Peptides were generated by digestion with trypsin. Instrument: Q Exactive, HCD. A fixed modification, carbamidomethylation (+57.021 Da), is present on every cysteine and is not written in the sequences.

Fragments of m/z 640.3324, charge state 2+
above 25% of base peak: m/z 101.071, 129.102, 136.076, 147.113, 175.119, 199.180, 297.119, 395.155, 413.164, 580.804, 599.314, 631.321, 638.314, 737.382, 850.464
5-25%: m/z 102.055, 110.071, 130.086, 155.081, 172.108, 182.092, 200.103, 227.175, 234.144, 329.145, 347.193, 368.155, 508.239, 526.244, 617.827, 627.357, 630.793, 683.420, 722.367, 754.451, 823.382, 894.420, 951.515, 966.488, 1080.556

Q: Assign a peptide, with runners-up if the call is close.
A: {"QAETLVYQAEK": "99%"}

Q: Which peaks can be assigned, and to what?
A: {"147.113": "y1", "347.193": "y3", "638.314": "y5", "737.382": "y6", "850.464": "y7", "951.515": "y8", "1080.556": "y9", "200.103": "b2", "329.145": "b3", "129.102": "y1-H2O", "130.086": "y1-NH3", "182.092": "b2-H2O", "413.164": "b4-NH3", "101.071": "a1", "172.108": "a2", "631.321": "precursor-H2O^2", "102.055": "imm E", "136.076": "imm Y"}

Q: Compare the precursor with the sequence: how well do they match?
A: The error is +3.6 ppm relative to the theoretical m/z of 640.3301.